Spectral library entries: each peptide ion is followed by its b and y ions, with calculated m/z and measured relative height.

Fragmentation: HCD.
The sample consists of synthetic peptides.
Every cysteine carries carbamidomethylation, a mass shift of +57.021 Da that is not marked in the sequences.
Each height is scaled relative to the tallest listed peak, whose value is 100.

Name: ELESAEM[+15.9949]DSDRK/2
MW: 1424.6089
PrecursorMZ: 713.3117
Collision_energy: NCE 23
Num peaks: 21
147.113 5 y1
243.134 42 b2
303.214 99 y2
372.177 27 b3
459.209 5 b4
484.211 5 y8++
505.273 40 y4
527.727 69 y9++
530.246 13 b5
592.248 100 y10++
620.300 15 y5
648.790 58 y11++
659.288 14 b6
767.335 33 y6
896.378 48 y7
921.351 22 b8
967.415 32 y8
1054.447 70 y9
1123.410 38 b10
1183.490 38 y10
1279.511 16 b11

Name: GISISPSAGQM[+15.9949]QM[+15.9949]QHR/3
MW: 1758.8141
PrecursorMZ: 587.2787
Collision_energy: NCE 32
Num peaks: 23
171.113 33 b2
175.119 17 y1
258.145 25 b3
312.178 11 y2
371.229 1 b4
431.687 1 y6++
440.236 10 y3
458.261 3 b5
524.227 7 y8++
559.745 17 y9++
603.261 19 y10++
651.788 100 y11++
695.304 83 y12++
715.330 7 y5
751.846 8 y13++
795.362 30 y14++
862.366 6 y6
990.424 3 y7
1047.446 12 y8
1118.483 4 y9
1205.515 5 y10
1302.568 4 y11
1389.600 1 y12

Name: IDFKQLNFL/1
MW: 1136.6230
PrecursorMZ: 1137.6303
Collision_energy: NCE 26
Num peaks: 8
504.282 20 b4
632.340 71 b5
634.356 12 y5
745.424 86 b6
762.451 16 y6
859.467 58 b7
909.519 63 y7
1006.536 100 b8

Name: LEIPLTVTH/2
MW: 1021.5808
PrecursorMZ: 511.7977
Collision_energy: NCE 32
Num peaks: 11
156.077 14 y1
243.134 100 b2
257.124 19 y2
334.192 31 y6++
356.193 5 y3
390.734 6 y7++
457.241 14 y4
570.325 8 y5
667.377 75 y6
780.461 13 y7
909.504 2 y8

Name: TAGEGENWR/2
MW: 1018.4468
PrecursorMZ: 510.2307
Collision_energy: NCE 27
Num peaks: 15
173.092 39 b2
175.119 3 y1
230.114 9 b3
331.156 4 y5++
359.156 4 b4
361.198 3 y2
395.678 1 y6++
424.188 4 y7++
459.707 5 y8++
475.241 6 y3
604.284 4 y4
661.305 41 y5
790.348 11 y6
847.369 100 y7
918.406 7 y8

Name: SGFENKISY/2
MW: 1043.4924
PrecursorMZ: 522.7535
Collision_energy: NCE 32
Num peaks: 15
145.061 18 b2
182.081 100 y1
269.113 73 y2
292.129 16 b3
421.172 9 b4
450.727 4 y7++
510.292 10 y4
535.215 9 b5
624.335 23 y5
663.310 12 b6
753.378 22 y6
776.394 32 b7
863.426 13 b8
900.446 4 y7
957.468 2 y8